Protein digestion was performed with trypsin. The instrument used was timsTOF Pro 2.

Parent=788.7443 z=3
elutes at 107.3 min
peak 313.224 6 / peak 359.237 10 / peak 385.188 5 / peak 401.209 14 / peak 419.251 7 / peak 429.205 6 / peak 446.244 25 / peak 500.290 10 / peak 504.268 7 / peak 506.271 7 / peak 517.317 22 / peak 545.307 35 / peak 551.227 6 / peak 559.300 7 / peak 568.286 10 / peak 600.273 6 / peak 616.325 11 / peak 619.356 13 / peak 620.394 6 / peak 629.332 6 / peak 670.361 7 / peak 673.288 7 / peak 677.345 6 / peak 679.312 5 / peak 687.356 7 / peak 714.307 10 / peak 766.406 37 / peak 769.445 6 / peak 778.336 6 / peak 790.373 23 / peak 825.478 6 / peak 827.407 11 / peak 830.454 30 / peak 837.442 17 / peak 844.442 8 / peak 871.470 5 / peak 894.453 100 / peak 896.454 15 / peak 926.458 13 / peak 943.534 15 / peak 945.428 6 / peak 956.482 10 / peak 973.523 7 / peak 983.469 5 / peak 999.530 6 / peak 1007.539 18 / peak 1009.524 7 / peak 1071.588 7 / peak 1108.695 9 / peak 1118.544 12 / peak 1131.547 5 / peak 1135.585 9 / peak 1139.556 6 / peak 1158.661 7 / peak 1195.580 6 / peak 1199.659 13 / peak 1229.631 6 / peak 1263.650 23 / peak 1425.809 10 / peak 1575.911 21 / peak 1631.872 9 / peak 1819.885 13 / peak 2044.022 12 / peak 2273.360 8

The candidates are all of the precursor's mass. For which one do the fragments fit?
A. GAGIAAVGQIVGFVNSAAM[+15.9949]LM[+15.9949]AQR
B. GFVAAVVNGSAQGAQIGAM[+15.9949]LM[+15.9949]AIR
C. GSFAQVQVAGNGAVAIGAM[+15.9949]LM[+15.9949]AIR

B, which is GFVAAVVNGSAQGAQIGAM[+15.9949]LM[+15.9949]AIR. Match counts for b and y ions: 0 for A, 15 for B and 8 for C.

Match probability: 0.99
Matched peaks:
359.237 → y3
506.271 → y4
619.356 → y5
766.406 → y6
837.442 → y7
894.453 → y8
1007.539 → y9
504.268 → y9²⁺
1135.585 → y10
1263.650 → y12
1819.885 → y18
446.244 → b5
545.307 → b6
973.523 → b11
1229.631 → b14
830.454 → y8-CH4SO
943.534 → y9-CH4SO
1199.659 → y12-CH4SO
2044.022 → y21-NH3
956.482 → b11-NH3